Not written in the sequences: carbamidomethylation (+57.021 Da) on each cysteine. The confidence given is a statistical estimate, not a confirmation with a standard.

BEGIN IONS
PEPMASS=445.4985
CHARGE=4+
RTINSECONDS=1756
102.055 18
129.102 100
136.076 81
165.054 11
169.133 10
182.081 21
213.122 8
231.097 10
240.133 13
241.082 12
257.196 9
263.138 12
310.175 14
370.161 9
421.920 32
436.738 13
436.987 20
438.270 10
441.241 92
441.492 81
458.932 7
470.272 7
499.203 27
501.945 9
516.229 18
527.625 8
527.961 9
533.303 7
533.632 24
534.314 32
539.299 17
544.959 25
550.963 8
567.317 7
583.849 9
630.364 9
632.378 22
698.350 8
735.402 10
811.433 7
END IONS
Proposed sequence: KEEEPVKKIMEKKY - almost certain
Modified residues: none; Calculated mass: 1777.9648 Da; Precursor mass error: +0.0 ppm; Matched intensity: 64%; Bond coverage: 11 of 13; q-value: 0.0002; Protein match: Heterogeneous nuclear ribonucleoprotein D0 (HNRNPD, Q14103); Residues: 231-244; Protein's organism: Homo sapiens; Observed mass: 1777.965 Da
Interpreted peaks:
m/z 102.06: imm(E)
m/z 136.08: imm(Y)
m/z 182.08: y1
m/z 240.13: b2-H2O
m/z 257.20: KK internal
m/z 310.18: y2
m/z 370.16: b3-NH3
m/z 421.92: y10^3
m/z 438.27: y3
m/z 441.24: parent-NH3^4
m/z 441.49: parent-NH3^4 iso1
m/z 470.27: y7^2
m/z 499.20: b4-NH3
m/z 516.23: b4
m/z 533.30: b13^3
m/z 534.31: y8^2
m/z 550.96: y13^3
m/z 567.32: y4
m/z 583.85: y9^2
m/z 632.38: y10^2
m/z 698.35: y5
m/z 735.40: b12^2
m/z 811.43: y6

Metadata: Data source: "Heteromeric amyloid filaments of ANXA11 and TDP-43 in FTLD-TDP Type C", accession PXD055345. The specimen is from Homo sapiens. Sample conditions: material: prefrontal cortex, sarkosyl-insoluble filament extract; clinical group: FTLD-TDP type C; extract: sarkosyl-insoluble, chymotrypsin digest; fraction: 3. Proteins were subjected to digestion with chymotrypsin. Instrument: Q Exactive Plus; fragmentation: HCD.